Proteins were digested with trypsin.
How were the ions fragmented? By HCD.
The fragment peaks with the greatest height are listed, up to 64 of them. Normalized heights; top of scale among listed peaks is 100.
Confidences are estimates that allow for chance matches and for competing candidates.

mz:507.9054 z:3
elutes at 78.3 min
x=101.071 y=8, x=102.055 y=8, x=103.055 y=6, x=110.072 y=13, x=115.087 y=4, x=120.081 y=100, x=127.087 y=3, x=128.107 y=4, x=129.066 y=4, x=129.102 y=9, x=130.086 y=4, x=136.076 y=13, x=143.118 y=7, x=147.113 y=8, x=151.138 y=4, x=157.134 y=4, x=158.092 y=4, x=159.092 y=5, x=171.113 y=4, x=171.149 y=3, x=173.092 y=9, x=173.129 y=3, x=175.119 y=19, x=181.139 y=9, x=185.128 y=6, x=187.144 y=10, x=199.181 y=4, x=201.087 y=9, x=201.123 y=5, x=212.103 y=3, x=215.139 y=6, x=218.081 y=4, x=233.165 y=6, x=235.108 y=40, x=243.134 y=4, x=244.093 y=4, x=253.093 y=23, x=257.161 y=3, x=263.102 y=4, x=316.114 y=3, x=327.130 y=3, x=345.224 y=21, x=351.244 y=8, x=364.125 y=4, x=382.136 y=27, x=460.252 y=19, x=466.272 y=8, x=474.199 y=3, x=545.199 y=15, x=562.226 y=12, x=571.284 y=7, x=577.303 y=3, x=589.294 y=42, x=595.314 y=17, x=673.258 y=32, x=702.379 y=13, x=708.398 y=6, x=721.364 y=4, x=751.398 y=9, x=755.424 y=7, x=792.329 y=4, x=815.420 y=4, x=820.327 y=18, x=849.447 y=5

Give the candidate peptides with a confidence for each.
DHQ[+0.9840]YQFLEDAVR (confident, 99%)

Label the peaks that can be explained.
| m/z | ion |
|---|---|
| 175.119 | y1 |
| 345.224 | y3 |
| 460.252 | y4 |
| 589.294 | y5 |
| 702.379 | y6 |
| 849.447 | y7 |
| 253.093 | b2 |
| 382.136 | b3 |
| 545.199 | b4 |
| 673.258 | b5 |
| 820.327 | b6 |
| 158.092 | y1-NH3 |
| 257.161 | y2-NH3 |
| 571.284 | y5-H2O |
| 364.125 | b3-H2O |
| 792.329 | a6 |
| 143.118 | internal AV-CO |
| 171.113 | internal AV |
| 215.139 | internal LE-CO |
| 243.134 | internal LE |
| 316.114 | internal EDA |
| 101.071 | imm(Q) |
| 102.055 | imm(E) |
| 110.072 | imm(H) |
| 120.081 | imm(F) |
| 136.076 | imm(Y) |

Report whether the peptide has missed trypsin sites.
No, none.

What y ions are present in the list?
y1, y3, y4, y5, y6 and y7.

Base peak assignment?
What appears at m/z 120.081 is imm(F), namely the immonium ion of phenylalanine.